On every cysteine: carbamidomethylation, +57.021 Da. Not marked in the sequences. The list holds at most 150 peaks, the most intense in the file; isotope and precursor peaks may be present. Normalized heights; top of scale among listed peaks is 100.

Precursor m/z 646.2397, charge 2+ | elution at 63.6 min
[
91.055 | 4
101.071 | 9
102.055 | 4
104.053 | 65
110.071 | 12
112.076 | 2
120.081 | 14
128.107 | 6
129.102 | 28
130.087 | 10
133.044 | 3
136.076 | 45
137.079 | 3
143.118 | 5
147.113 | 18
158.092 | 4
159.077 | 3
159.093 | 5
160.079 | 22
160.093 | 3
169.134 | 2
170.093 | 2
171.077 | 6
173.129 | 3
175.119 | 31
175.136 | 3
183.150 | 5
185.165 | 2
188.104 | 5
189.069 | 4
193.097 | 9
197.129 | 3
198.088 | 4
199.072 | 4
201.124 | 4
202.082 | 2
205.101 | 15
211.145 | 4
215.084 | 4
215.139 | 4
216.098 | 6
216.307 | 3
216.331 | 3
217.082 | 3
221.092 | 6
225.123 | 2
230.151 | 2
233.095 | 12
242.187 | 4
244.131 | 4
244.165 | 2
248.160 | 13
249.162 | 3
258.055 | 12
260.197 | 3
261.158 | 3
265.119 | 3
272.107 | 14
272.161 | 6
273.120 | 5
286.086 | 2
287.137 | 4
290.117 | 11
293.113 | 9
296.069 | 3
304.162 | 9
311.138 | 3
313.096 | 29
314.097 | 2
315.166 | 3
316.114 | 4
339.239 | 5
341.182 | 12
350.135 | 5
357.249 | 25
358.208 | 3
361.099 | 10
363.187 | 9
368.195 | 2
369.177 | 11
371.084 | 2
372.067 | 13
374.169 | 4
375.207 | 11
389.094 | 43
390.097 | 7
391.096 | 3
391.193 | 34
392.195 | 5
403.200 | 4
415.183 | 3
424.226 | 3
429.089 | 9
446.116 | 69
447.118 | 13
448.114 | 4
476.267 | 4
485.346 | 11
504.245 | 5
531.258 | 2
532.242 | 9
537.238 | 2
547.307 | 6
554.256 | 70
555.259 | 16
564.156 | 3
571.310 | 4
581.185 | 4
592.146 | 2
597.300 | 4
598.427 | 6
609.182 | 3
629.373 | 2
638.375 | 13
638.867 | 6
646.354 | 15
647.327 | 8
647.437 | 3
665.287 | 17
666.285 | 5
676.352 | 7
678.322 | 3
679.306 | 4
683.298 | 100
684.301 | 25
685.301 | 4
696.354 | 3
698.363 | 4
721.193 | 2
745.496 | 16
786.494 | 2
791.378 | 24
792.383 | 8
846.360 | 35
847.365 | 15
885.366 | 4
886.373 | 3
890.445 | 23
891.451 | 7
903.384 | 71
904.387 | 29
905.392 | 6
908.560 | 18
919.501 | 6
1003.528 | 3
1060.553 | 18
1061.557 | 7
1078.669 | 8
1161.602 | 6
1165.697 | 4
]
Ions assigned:
175.119  y1+
304.162  y2+
391.193  y3+
554.256  y4+
683.298  y5+
846.360  y6+
903.384  y7+
258.055  b2+
389.094  b3+
446.116  b4+
609.182  b5+
158.092  y1-NH3+
287.137  y2-NH3+
374.169  y3-NH3+
665.287  y5-H2O+
885.366  y7-H2O+
371.084  b3-H2O+
372.067  b3-NH3+
429.089  b4-NH3+
721.193  b6-NH3+
133.044  a1+
361.099  a3+
581.185  a5+
189.069  int. MG
193.097  int. GY-CO
199.072  int. SE-H2O
217.082  int. SE
221.092  int. GY
265.119  int. YE-CO
286.086  int. N(-17.03)MG
293.113  int. YE
350.135  int. GYE
102.055  imm E
104.053  imm M
136.076  imm Y
137.079  imm Y isotope
390.097  b3+ isotope
392.195  y3+ isotope
447.118  b4+ isotope
555.259  y4+ isotope
666.285  y5-H2O+ isotope
684.301  y5+ isotope
685.301  y5+ 2nd isotope
847.365  y6+ isotope
886.373  y7-H2O+ isotope
904.387  y7+ isotope
905.392  y7+ 2nd isotope
Assignment: CN(-17.03)MGYEYSER
Posterior probability: 0.70
Alternatives: none

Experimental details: Biological source: Homo sapiens. The sample: material: wound fluid; clinical group: fingertip amputation wound; treatment: silicone finger cap. Digestion enzyme: trypsin. Mass spectrometer: Q Exactive HF.